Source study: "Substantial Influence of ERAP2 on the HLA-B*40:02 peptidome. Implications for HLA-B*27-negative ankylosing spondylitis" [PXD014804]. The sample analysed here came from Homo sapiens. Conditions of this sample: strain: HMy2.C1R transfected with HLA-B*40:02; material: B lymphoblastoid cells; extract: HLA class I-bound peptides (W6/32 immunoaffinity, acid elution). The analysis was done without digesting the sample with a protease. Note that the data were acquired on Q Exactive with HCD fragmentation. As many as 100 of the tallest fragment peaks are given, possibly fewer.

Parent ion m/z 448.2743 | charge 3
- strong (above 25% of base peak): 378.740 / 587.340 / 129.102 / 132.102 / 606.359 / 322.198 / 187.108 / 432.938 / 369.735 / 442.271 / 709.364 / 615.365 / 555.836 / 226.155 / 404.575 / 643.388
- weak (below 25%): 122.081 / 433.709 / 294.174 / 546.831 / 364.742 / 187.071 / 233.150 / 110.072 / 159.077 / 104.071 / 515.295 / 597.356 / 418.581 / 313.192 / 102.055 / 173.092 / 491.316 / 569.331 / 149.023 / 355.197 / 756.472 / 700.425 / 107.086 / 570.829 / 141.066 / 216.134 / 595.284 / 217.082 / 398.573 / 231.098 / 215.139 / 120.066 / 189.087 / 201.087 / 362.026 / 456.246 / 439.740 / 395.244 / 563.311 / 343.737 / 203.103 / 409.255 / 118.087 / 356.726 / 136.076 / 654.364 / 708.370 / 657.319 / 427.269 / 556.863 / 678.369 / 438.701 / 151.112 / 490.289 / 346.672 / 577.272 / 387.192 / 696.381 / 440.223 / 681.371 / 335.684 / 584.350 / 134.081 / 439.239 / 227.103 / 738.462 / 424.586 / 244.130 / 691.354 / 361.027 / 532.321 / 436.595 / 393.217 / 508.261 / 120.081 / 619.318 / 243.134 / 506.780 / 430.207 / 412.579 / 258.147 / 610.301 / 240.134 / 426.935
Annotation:
* 102.055 = imm. E
* 132.102 = y1+
* 203.103 = a2+
* 215.139 = y2-H2O+
* 226.155 = internal-PK
* 231.098 = b2+
* 233.150 = y2+
* 240.134 = internal-KE-H2O
* 258.147 = internal-KE
* 294.174 = y5++
* 313.192 = b5-H2O++
* 322.198 = b5++
* 355.197 = internal-PKE
* 369.735 = b6-H2O++
* 378.740 = b6++
* 427.269 = b7++
* 442.271 = prec-H2O+++
* 456.246 = internal-PKET
* 490.289 = y4+
* 491.316 = b8++
* 515.295 = b4+
* 546.831 = b9-H2O++
* 555.836 = b9++
* 556.863 = y9++
* 569.331 = y5-H2O+
* 587.340 = y5+
* 597.356 = b10-H2O++
* 606.359 = b10++
* 643.388 = b5+
* 700.425 = y6+
* 738.462 = b6-H2O+
* 756.472 = b6+
Proposed sequence: TERKKLPKETL
Probability correct: 0.99
Other candidates: none found
Calculated mass: 1341.7980 Da; Error: +2.3 ppm; Explained intensity: 48%; Cleavages seen: 8 of 10; Protein: Coatomer subunit alpha (COPA, P53621); Location: 1068-1078; Organism: Homo sapiens; Residues the ladder does not order: T1-E2, R3-K4